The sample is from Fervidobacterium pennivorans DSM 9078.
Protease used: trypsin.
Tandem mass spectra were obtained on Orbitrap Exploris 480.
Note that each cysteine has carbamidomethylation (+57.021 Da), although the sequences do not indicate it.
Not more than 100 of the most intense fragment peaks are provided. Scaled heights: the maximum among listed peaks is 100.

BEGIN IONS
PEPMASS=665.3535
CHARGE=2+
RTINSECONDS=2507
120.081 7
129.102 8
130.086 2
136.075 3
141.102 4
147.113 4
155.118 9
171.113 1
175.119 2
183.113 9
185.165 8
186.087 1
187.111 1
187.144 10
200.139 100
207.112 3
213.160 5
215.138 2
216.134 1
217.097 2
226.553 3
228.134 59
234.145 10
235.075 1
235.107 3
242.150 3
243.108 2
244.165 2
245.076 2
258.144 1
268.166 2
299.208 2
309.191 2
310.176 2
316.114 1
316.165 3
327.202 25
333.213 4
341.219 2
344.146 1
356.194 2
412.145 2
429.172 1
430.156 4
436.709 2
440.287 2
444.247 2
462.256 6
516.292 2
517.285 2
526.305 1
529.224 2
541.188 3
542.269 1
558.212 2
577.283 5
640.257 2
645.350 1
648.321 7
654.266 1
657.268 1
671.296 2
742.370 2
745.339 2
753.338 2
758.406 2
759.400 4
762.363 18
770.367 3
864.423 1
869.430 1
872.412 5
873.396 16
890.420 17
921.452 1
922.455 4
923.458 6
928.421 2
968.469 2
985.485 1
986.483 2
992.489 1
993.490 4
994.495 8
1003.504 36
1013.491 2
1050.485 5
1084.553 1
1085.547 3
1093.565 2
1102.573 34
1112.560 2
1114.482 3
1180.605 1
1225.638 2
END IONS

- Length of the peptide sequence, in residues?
  12 residues in total.

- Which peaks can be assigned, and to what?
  {"147.113": "y(1)+ +K", "234.145": "y(2)+ +S", "333.213": "y(3)+ +V", "462.256": "y(4)+ +E", "577.283": "y(5)+ +D", "648.321": "y(6)+ +A", "762.363": "y(7)+ +N", "890.420": "y(8)+ +Q", "1003.504": "y(9)+ +L", "1102.573": "y(10)+ +V", "228.134": "b(2)+ +NI", "327.202": "b(3)+ +V", "440.287": "b(4)+ +L", "129.102": "y(1)-H2O+", "130.086": "y(1)-NH3+", "216.134": "y(2)-H2O+", "444.247": "y(4)-H2O+", "745.339": "y(7)-NH3+", "872.412": "y(8)-H2O+", "873.396": "y(8)-NH3+", "436.709": "y(8)-H2O++", "985.485": "y(9)-H2O+", "986.483": "y(9)-NH3+", "1084.553": "y(10)-H2O+", "1085.547": "y(10)-NH3+", "309.191": "b(3)-H2O+", "310.176": "b(3)-NH3+", "200.139": "a(2)+", "299.208": "a(3)+", "185.165": "int(IV-CO)", "186.087": "int(NA)", "213.160": "int(IV)", "242.150": "int(LQ)", "243.108": "int(QN)", "245.076": "int(DE)", "316.114": "int(ADE)", "341.219": "int(VLQ)", "344.146": "int(DEV)", "356.194": "int(LQN)", "429.172": "int(QNAD)", "430.156": "int(NADE)"}

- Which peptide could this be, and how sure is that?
  1. NIVLQNADEVSK [very strong, 99%]

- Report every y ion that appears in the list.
  y1, y2, y3, y4, y5, y6, y7, y8, y9 and y10.

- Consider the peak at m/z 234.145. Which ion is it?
  It is y(2)+ at m/z 234.145: the last 2 residues (SK), charge 1+.